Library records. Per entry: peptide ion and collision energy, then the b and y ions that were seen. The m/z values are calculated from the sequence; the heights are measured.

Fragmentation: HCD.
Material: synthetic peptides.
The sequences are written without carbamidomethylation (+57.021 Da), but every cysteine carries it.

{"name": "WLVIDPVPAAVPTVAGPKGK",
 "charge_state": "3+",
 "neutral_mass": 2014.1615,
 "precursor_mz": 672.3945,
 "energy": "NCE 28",
 "mz_array": [147.11, 204.13, 300.17, 399.24, 427.76, 429.28, 477.29, 486.30, 512.32, 557.34, 596.86, 627.35, 646.39, 656.41, 694.92, 724.40, 752.43, 757.46, 808.97, 823.47, 854.51, 858.51, 915.05, 953.58, 1024.61, 1062.60, 1095.65, 1161.67, 1192.70, 1388.83],
 "intensity_array": [6, 1, 68, 32, 38, 2, 2, 29, 5, 7, 94, 11, 3, 3, 43, 7, 31, 7, 22, 18, 100, 40, 5, 11, 9, 13, 3, 3, 69, 2],
 "ann": ["y1", "y2", "b2", "b3", "y9++", "y4", "y10++", "y5", "b4", "y6", "y13++", "b5", "y14++", "y7", "y15++", "b6", "y16++", "y8", "y17++", "b7", "y9", "y18++", "y19++", "y10", "y11", "b10", "y12", "b11", "y13", "y15"]}

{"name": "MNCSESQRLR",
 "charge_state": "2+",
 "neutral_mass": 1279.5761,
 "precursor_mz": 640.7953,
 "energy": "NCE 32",
 "mz_array": [175.12, 246.09, 288.20, 330.20, 518.25, 575.28, 659.39],
 "intensity_array": [100, 29, 28, 35, 36, 27, 30],
 "ann": ["y1", "b2", "y2", "y5++", "y8++", "y9++", "y5"]}

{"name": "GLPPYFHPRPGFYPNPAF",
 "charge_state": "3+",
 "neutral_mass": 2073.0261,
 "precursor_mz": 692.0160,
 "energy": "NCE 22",
 "mz_array": [166.09, 171.11, 237.12, 268.17, 334.18, 448.22, 545.27, 631.82, 675.35, 683.86, 700.35, 708.34, 765.39, 812.41, 813.91, 855.40, 855.41, 870.94, 903.94, 919.46, 952.47, 954.98, 1065.56, 1262.63],
 "intensity_array": [12, 7, 1, 1, 15, 1, 1, 1, 1, 1, 1, 1, 4, 1, 1, 1, 1, 100, 8, 1, 41, 13, 1, 1],
 "ann": ["y1", "b2", "y2", "b3", "y3", "y4", "y5", "y11++", "b6", "b12++", "y12++", "y6", "b13++", "b7", "b14++", "y7", "y14++", "b15++", "y15++", "b16++", "y16++", "b17++", "b9", "y11"]}

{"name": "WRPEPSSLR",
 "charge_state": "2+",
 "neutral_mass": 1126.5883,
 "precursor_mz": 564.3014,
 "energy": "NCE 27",
 "mz_array": [175.12, 288.20, 343.19, 393.21, 440.24, 471.26, 477.25, 559.32, 569.28, 688.36, 753.37, 785.42, 840.40, 953.48],
 "intensity_array": [34, 2, 48, 5, 2, 2, 1, 49, 40, 2, 3, 100, 8, 15],
 "ann": ["y1", "y2", "b2", "y7++", "b3", "y8++", "b8++", "y5", "b4", "y6", "b6", "y7", "b7", "b8"]}

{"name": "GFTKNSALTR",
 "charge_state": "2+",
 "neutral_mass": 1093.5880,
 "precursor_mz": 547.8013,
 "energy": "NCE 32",
 "mz_array": [175.12, 205.10, 276.17, 306.14, 389.25, 395.23, 434.24, 445.76, 460.29, 519.29, 635.31, 661.36, 706.35, 789.46, 819.44, 890.51, 920.48],
 "intensity_array": [11, 21, 5, 8, 5, 21, 1, 34, 10, 7, 1, 100, 1, 28, 1, 24, 1],
 "ann": ["y1", "b2", "y2", "b3", "y3", "y7++", "b4", "y8++", "y4", "y9++", "b6", "y6", "b7", "y7", "b8", "y8", "b9"]}

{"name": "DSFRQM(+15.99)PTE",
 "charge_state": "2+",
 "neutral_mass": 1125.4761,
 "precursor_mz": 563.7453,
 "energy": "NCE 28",
 "mz_array": [148.06, 203.07, 249.11, 317.65, 346.16, 391.17, 439.69, 462.72, 490.22, 493.20, 506.23, 506.24, 621.25, 634.29, 777.36, 781.33, 924.42, 979.43],
 "intensity_array": [14, 8, 11, 4, 72, 22, 3, 2, 29, 4, 11, 11, 1, 15, 8, 100, 5, 7],
 "ann": ["y1", "b2", "y2", "b5++", "y3", "b6++", "b7++", "y7++", "b8++", "y4", "y8++", "b4", "y5", "b5", "y6", "b6", "y7", "b8"]}

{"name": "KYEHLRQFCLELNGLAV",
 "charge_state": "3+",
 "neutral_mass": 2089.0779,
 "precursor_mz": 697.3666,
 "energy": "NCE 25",
 "mz_array": [118.09, 189.12, 302.21, 421.21, 631.81, 671.35, 688.35, 752.87, 809.41, 866.44, 894.95, 951.49, 987.01],
 "intensity_array": [19, 46, 1, 1, 2, 1, 12, 9, 12, 9, 100, 89, 36],
 "ann": ["y1", "y2", "y3", "b3", "b9++", "b5", "b10++", "b11++", "b12++", "b13++", "b14++", "b15++", "b16++"]}

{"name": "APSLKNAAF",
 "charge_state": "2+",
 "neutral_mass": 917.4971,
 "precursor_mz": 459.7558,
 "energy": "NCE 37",
 "mz_array": [166.09, 169.10, 237.12, 249.16, 256.13, 306.18, 332.19, 341.70, 369.21, 377.22, 422.20, 424.24, 497.31, 550.30, 611.35, 663.38, 682.39, 750.41, 753.43, 847.47],
 "intensity_array": [100, 30, 15, 1, 12, 15, 1, 11, 6, 1, 2, 11, 5, 25, 19, 8, 29, 19, 5, 2],
 "ann": ["y1", "b2", "y2", "b5++", "b3", "b6++", "y6++", "b7++", "b4", "b8++", "y4", "y8++", "b5", "y5", "b6", "y6", "b7", "y7", "b8", "y8"]}

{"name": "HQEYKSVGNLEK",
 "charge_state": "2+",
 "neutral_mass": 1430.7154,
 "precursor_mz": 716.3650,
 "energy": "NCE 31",
 "mz_array": [147.11, 266.12, 276.16, 389.24, 395.17, 436.72, 503.28, 522.25, 558.23, 560.30, 578.79, 583.81, 643.31, 647.84, 659.37, 686.33, 746.40, 773.36, 872.43, 874.50, 929.45, 1037.56, 1043.49, 1156.57, 1166.61, 1285.62, 1294.66],
 "intensity_array": [25, 100, 28, 14, 26, 2, 7, 6, 28, 32, 11, 2, 23, 44, 16, 19, 42, 5, 8, 24, 4, 35, 10, 12, 70, 8, 22],
 "ann": ["y1", "b2", "y2", "y3", "b3", "b7++", "y4", "b9++", "b4", "y5", "b10++", "y10++", "b11++", "y11++", "y6", "b5", "y7", "b6", "b7", "y8", "b8", "y9", "b9", "b10", "y10", "b11", "y11"]}

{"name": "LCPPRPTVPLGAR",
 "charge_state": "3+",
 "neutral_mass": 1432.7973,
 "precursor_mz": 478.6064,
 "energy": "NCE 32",
 "mz_array": [175.12, 257.16, 274.12, 303.18, 357.22, 416.26, 483.80, 513.31, 532.32, 580.85, 630.35, 660.86, 810.48, 1160.69],
 "intensity_array": [9, 3, 8, 3, 1, 1, 3, 4, 7, 100, 4, 8, 5, 1],
 "ann": ["y1", "y5++", "b2", "y3", "y7++", "y4", "y9++", "y5", "y10++", "y11++", "b12++", "y12++", "y8", "y11"]}

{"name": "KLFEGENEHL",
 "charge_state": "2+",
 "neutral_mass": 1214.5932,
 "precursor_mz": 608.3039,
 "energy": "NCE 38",
 "mz_array": [132.10, 242.19, 269.16, 389.25, 398.20, 474.23, 512.25, 518.30, 542.76, 575.32, 641.29, 698.31, 704.36, 818.40, 827.35, 947.45, 974.42, 1084.51, 1087.51],
 "intensity_array": [1, 15, 100, 8, 14, 1, 18, 4, 3, 1, 5, 35, 5, 7, 20, 14, 45, 1, 17],
 "ann": ["y1", "b2", "y2", "b3", "y3", "b8++", "y4", "b4", "b9++", "b5", "y5", "y6", "b6", "b7", "y7", "b8", "y8", "b9", "y9"]}